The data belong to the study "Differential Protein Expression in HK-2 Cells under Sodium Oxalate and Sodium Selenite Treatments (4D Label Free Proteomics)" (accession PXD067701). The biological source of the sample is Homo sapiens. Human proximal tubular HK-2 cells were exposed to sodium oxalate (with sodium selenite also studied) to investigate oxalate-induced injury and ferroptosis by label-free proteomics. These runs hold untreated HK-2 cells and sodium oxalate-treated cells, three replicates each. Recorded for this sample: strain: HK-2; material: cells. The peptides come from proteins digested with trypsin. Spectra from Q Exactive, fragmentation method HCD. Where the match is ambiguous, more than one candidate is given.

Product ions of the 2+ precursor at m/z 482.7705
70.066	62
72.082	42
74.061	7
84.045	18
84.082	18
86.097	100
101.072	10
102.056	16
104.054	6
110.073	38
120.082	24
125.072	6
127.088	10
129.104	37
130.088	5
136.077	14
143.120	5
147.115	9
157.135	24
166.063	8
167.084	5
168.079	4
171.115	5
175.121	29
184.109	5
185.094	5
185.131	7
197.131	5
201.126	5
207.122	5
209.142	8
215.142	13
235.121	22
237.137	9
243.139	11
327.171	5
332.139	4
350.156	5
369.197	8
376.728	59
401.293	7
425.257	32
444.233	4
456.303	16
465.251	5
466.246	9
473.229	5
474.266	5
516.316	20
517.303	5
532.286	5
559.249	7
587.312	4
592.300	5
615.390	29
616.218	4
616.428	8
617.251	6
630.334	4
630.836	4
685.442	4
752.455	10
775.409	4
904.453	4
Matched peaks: 175.121: y1 +R | 401.293: y3 +II | 516.316: y4 +D | 615.390: y5 +V | 752.455: y6 +H | 376.728: y6²⁺ | 425.257: y7²⁺ +P | 350.156: b3 +DPH | 332.139: b3-H2O | 185.094: a2 | 209.142: internal HV-CO | 235.121: internal PH | 237.137: internal HV | 465.251: internal HVDI | 70.066: Imm-P | 72.082: Imm-V | 86.097: Imm-L/I | 110.073: Imm-H
Putative peptide: DPHVDIIR
Confidence in the match: near certain, 99%
PTMs: none
Calculated mass: 963.5138 Da
Matched intensity: 55%
Bonds covered: 6 of 7
From protein: Transmembrane protein 43 (TMEM43, Q9BTV4)
Neutral mass: 963.526 Da
Residues whose order the peaks leave open: none